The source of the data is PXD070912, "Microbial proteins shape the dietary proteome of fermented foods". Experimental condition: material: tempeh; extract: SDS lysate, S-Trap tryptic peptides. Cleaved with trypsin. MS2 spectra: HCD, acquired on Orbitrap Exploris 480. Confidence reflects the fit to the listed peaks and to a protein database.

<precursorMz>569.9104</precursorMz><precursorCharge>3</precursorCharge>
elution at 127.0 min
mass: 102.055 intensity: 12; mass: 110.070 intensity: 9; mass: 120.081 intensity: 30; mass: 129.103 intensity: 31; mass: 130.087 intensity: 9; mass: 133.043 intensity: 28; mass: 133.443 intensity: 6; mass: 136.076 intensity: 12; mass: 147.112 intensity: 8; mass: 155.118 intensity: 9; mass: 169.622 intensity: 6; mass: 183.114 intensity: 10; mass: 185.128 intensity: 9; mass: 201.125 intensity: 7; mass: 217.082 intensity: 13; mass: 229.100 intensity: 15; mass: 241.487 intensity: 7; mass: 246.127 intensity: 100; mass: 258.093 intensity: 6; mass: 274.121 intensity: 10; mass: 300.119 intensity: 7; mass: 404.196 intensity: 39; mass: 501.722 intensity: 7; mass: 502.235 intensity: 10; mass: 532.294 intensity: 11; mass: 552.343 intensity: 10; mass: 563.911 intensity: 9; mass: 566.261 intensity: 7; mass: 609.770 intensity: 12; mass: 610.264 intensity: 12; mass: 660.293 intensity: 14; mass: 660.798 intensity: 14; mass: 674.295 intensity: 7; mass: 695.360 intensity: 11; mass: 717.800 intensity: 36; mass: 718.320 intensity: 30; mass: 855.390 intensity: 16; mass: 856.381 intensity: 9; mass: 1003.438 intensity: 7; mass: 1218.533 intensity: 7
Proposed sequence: C(+57.02)LDTTDFC(+57.02)YKPC(+57.02)K
Confidence in the match: very high, 99%
Precursor mass error: -0.5 ppm
Intensity explained: 69%
Cleavages seen: 9 of 12
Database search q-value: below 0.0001
Stretches of unproven order: C1-L2, T5-D6, P11-C12
Annotated peaks:
mass: 102.055 intensity: 12 ann: ?; mass: 110.070 intensity: 9 ann: ?; mass: 120.081 intensity: 30 ann: imm. F; mass: 129.103 intensity: 31 ann: y1-H2O; mass: 130.087 intensity: 9 ann: y1-NH3; mass: 133.043 intensity: 28 ann: a1; mass: 133.443 intensity: 6 ann: ?; mass: 136.076 intensity: 12 ann: imm. Y; mass: 147.112 intensity: 8 ann: y1; mass: 155.118 intensity: 9 ann: ?; mass: 169.622 intensity: 6 ann: ?; mass: 183.114 intensity: 10 ann: ?; mass: 185.128 intensity: 9 ann: ?; mass: 201.125 intensity: 7 ann: ?; mass: 217.082 intensity: 13 ann: internal-DT; mass: 229.100 intensity: 15 ann: ?; mass: 241.487 intensity: 7 ann: ?; mass: 246.127 intensity: 100 ann: a2; mass: 258.093 intensity: 6 ann: internal-PC(+57.02); mass: 274.121 intensity: 10 ann: b2; mass: 300.119 intensity: 7 ann: ?; mass: 404.196 intensity: 39 ann: y3; mass: 501.722 intensity: 7 ann: y7^2+; mass: 502.235 intensity: 10 ann: ?; mass: 532.294 intensity: 11 ann: y4; mass: 552.343 intensity: 10 ann: ?; mass: 563.911 intensity: 9 ann: precursor-H2O^3+; mass: 566.261 intensity: 7 ann: ?; mass: 609.770 intensity: 12 ann: y9^2+; mass: 610.264 intensity: 12 ann: ?; mass: 660.293 intensity: 14 ann: y10^2+; mass: 660.798 intensity: 14 ann: y10^2+ isotope; mass: 674.295 intensity: 7 ann: ?; mass: 695.360 intensity: 11 ann: y5; mass: 717.800 intensity: 36 ann: y11^2+; mass: 718.320 intensity: 30 ann: ?; mass: 855.390 intensity: 16 ann: y6; mass: 856.381 intensity: 9 ann: ?; mass: 1003.438 intensity: 7 ann: ?; mass: 1218.533 intensity: 7 ann: y9